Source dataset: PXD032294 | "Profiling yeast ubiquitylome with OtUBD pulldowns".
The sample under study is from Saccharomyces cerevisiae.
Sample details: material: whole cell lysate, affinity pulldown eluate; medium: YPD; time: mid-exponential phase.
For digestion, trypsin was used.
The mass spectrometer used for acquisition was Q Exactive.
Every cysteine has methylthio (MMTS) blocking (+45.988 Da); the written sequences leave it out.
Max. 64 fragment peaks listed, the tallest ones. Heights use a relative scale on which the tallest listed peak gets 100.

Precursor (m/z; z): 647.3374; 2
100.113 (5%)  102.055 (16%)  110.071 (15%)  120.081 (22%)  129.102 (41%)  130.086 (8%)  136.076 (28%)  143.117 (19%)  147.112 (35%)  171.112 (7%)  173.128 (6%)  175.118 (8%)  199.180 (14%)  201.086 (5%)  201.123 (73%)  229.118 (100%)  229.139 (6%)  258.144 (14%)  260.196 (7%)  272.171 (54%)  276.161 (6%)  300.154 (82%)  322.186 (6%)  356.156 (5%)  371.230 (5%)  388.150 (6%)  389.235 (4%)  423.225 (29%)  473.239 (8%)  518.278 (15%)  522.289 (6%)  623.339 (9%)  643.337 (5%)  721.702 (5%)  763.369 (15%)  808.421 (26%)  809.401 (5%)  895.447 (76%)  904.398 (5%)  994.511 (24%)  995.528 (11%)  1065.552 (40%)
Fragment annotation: 229.118 b(2), 300.154 b(3), 895.447 y(8), 201.123 a(2), 129.102 y(1)-H2O, 1065.552 y(10), 147.112 y(1), 423.225 y(3), 808.421 y(7), 994.511 y(9), 120.081 immonium F, 143.117 AV-CO internal, 102.055 immonium E, 258.144 y(2)-H2O, 623.339 y(5), 130.086 y(1)-NH3, 171.112 AV internal, 522.289 y(4), 201.086 EA internal
Suggested sequence: VEAVSGQTVFEK 0.99
Mods: none
Precursor error: -0.8 ppm
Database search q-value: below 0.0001
Protein match: ADIPOR-like receptor IZH1 (IZH1, Q03419)
Organism: Saccharomyces cerevisiae
Neutral mass: 1292.660 Da